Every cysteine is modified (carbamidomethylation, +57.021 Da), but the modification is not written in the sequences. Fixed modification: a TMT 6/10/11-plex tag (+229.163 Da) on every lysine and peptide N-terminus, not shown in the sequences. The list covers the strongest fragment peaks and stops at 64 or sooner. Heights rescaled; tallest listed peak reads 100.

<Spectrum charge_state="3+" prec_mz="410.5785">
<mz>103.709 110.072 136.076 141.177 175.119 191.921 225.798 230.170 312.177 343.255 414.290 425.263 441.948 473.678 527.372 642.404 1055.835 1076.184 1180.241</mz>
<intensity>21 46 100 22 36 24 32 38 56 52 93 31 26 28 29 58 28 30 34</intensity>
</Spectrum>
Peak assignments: 110.072 imm(H); 136.076 imm(Y); 175.119 y1; 230.170 intact tag; 312.177 y2; 343.255 b1; 414.290 b2; 425.263 y3; 527.372 b3; 642.404 b4
Best match: LALDYLHR, 99%
Modified residues: only the fixed ones
Formula: C54[13C]4H93N14[15N]O14
Calculated monoisotopic mass: 1228.7131 Da
Error: +0.5 ppm
Bond coverage: 7 of 7
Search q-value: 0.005
Source protein: Serine/threonine-protein kinase greatwall (MASTL, Q96GX5)
Organism: Homo sapiens
Peptide ends: one end was not made by the enzyme

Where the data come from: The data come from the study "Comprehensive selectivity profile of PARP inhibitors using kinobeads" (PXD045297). The sample is from Homo sapiens. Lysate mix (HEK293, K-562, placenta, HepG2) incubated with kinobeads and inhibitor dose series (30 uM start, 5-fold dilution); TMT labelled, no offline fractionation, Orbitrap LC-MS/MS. Sample conditions: material: lysate mix of HEK293, K-562, HepG2 cells and placenta; method: kinobeads pull-down, TMT labelled. Digestion was done with trypsin.